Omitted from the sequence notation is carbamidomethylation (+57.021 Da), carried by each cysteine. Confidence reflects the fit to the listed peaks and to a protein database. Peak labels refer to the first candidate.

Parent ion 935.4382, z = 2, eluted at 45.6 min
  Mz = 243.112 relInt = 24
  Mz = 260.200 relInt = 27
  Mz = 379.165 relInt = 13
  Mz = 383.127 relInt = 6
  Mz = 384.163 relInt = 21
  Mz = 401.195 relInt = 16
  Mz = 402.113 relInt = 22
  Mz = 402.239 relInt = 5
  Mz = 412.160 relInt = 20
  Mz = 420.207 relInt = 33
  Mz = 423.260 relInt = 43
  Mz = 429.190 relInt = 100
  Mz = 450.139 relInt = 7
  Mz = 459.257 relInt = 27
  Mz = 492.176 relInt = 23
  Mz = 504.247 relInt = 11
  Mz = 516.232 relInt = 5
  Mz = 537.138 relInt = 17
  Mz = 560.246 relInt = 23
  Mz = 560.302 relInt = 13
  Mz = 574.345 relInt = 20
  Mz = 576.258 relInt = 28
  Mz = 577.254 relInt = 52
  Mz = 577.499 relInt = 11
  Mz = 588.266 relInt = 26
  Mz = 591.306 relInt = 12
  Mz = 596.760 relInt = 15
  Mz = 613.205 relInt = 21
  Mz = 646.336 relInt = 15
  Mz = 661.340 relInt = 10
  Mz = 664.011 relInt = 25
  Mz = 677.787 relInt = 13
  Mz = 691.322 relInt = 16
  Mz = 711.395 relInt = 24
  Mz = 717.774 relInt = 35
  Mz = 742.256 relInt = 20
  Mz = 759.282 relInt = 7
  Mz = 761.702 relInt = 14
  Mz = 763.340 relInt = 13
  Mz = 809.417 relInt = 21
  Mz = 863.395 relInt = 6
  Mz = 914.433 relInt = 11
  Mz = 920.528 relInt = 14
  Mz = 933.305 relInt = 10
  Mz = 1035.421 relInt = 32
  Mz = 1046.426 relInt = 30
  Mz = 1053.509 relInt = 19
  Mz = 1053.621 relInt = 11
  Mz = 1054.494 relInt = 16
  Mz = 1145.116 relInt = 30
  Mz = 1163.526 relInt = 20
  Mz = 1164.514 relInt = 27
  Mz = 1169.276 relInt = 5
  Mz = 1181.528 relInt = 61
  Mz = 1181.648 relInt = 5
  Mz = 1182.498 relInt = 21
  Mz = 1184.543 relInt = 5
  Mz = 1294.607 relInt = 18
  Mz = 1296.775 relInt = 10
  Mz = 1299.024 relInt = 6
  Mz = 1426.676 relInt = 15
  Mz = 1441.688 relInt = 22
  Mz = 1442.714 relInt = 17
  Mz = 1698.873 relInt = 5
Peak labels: 260.200: y2+ +IK, 423.260: y3+ +Y, 809.417: y6+ +EQE, 1181.528: y9+ +ENE, 1294.607: y10+ +I, 1441.688: y11+ +F, 243.112: b2+ +[Carbamyl]-QA, 429.190: b3+ +W, 576.258: b4+ +F, 1163.526: y9-H2O+, 1164.514: y9-NH3+, 412.160: b3-NH3+, 914.433: b7-H2O+, 401.195: a3+, 504.247: int(FIEN)
Potential peptides:
#1 [Carbamyl]-QAWFIENEEQEYIK (probable, 90%)
Share of listed intensity explained: 35%
Backbone bonds with an ion: 7 of 13
Residues whose order the peaks leave open: Q1-A2, E6-E8, E9-E11, I13-K14

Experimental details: The sample was sourced from Ovis aries. The proteins had been digested by trypsin. Measurements were performed with timsTOF Pro as the instrument.